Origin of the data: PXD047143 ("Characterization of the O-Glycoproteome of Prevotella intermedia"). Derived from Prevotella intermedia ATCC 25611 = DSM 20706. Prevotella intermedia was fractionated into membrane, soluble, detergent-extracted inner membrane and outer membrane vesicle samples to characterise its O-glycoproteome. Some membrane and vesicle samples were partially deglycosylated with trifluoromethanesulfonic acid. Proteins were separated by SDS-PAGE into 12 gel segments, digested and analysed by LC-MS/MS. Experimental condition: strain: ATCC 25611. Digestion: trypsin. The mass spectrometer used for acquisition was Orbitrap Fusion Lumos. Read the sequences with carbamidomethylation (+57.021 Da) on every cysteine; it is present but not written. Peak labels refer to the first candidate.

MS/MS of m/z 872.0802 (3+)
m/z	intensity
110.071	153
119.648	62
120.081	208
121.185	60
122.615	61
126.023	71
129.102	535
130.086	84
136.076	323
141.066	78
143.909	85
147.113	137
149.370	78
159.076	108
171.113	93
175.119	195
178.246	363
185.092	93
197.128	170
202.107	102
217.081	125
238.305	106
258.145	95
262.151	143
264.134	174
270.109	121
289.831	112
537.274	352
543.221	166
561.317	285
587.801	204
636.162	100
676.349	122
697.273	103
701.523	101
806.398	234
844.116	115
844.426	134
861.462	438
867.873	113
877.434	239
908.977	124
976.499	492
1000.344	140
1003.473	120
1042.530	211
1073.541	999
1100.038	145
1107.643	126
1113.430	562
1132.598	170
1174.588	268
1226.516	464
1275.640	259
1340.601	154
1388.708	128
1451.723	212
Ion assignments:
y1 175.12
y4 561.32
y5 676.35
y7 861.46
y9 1073.54
y9(2+) 537.27
y10 1174.59
y10(2+) 587.80
y11 1275.64
y12 1388.71
y16(2+) 908.98
b2 159.08
b9 1000.34
b10 1113.43
b11 1226.52
y7-NH3 844.43
b2-H2O 141.07
b3-H2O 270.11
SE internal 217.08
imm(H) 110.07
Match: ASEEN[Deamidated]EHSDIIITTPDGKDILCR [85%]
Modifications: deamidation on N5
Formula: C108H176N30O43S
Cleavages seen: 12 of 22
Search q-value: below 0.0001
Order not fixed by the main ion series: A1-S2, E3-H7, S8-D9, P15-D16, G17-K18, I20-C22